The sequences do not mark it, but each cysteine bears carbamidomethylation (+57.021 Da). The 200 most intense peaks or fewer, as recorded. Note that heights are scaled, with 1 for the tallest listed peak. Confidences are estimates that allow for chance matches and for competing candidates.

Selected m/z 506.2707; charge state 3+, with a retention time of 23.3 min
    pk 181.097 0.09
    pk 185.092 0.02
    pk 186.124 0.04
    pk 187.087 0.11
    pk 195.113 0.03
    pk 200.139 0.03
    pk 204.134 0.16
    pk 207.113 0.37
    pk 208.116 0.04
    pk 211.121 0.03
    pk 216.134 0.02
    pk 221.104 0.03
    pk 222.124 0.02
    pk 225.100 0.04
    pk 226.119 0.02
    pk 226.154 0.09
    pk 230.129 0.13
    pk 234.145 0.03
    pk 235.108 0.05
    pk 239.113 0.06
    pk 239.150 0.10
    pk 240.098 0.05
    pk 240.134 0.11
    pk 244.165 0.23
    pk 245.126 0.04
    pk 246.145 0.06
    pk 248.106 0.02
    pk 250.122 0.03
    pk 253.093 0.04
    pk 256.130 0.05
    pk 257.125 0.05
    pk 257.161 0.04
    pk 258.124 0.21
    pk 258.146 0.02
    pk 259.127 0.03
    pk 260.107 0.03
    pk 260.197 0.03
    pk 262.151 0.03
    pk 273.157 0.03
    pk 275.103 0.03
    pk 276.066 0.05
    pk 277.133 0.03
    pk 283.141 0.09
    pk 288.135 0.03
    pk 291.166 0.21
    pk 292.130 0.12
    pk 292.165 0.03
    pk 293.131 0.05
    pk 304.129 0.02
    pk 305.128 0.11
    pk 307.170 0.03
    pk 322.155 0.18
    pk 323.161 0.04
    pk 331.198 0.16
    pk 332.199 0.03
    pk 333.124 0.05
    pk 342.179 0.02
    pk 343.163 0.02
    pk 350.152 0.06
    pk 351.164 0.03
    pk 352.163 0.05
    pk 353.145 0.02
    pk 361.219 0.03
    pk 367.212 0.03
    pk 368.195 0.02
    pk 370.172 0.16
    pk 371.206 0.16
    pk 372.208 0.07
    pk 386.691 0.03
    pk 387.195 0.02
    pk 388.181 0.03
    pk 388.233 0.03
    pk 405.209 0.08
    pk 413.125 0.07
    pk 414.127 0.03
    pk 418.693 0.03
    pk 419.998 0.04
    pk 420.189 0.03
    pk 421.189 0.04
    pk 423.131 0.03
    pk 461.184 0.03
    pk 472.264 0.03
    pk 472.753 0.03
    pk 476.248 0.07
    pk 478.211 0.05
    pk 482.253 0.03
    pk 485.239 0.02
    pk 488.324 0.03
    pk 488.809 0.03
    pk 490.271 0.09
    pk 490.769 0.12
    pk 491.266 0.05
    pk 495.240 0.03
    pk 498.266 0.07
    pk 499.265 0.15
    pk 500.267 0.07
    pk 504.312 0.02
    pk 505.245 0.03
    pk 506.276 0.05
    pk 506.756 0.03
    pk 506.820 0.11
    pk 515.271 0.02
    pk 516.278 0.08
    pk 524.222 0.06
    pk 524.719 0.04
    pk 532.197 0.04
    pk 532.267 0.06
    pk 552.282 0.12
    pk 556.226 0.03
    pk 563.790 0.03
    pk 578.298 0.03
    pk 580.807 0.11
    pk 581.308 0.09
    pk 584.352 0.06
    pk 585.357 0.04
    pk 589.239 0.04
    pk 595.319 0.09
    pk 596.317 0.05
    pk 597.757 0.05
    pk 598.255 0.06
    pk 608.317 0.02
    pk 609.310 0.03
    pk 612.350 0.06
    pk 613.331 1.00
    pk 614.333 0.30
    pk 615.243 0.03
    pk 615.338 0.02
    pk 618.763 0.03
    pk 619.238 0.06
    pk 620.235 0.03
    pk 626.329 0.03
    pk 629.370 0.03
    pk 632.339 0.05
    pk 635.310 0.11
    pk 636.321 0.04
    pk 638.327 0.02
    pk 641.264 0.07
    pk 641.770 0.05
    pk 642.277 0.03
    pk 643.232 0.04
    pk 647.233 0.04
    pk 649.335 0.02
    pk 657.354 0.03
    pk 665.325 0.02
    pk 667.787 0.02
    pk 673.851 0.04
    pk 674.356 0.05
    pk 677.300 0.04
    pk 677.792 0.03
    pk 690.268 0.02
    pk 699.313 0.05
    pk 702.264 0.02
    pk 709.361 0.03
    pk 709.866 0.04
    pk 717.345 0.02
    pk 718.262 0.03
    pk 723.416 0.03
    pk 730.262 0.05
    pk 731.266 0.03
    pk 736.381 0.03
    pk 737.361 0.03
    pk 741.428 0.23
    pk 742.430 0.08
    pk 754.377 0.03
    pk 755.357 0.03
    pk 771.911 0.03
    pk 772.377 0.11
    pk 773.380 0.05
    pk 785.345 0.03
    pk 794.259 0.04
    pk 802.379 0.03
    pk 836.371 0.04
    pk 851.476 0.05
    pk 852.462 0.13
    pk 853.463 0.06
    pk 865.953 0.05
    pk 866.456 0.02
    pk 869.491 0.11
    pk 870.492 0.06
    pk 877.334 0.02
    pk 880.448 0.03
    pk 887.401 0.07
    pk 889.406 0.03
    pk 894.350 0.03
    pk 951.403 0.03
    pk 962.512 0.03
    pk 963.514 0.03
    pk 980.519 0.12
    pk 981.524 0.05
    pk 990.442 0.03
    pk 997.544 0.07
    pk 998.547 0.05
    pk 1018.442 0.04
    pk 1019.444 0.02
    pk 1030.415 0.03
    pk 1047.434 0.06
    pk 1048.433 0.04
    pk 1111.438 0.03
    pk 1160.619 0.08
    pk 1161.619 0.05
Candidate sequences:
* VAWYQQKPGQSPK (confidence 0.99)
Modified residues: none | Matched intensity: 37% | Backbone bonds with an ion: 11 of 12 | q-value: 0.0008 | Neutral mass: 1515.790 Da | Specificity: one end was not made by the enzyme
Marked peaks:
244.165: y2
331.198: y3
230.129: y4²⁺
516.278: y5
613.331: y6
307.170: y6²⁺
741.428: y7
869.491: y8
997.544: y9
1160.619: y10
580.807: y10²⁺
673.851: y11²⁺
709.361: y12²⁺
226.154: y2-H2O
498.266: y5-H2O
595.319: y6-H2O
723.416: y7-H2O
851.476: y8-H2O
852.462: y8-NH3
980.519: y9-NH3
490.271: y9-H2O²⁺
490.769: y9-NH3²⁺
665.325: y11-NH3²⁺
283.141: int(PGQ)
370.172: int(PGQS)
420.189: int(YQQ)
421.189: int(AWY)
478.211: int(WYQ)
332.199: y3 isotope
491.266: y9-NH3²⁺ isotope
581.308: y10²⁺ isotope
596.317: y6-H2O isotope
614.333: y6 isotope
615.338: y6 2nd isotope
674.356: y11²⁺ isotope
709.866: y12²⁺ isotope
742.430: y7 isotope
853.463: y8-NH3 isotope
870.492: y8 isotope
981.524: y9-NH3 isotope
998.547: y9 isotope
1161.619: y10 isotope

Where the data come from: Protease: trypsin. MS2 spectra: HCD, acquired on Q Exactive.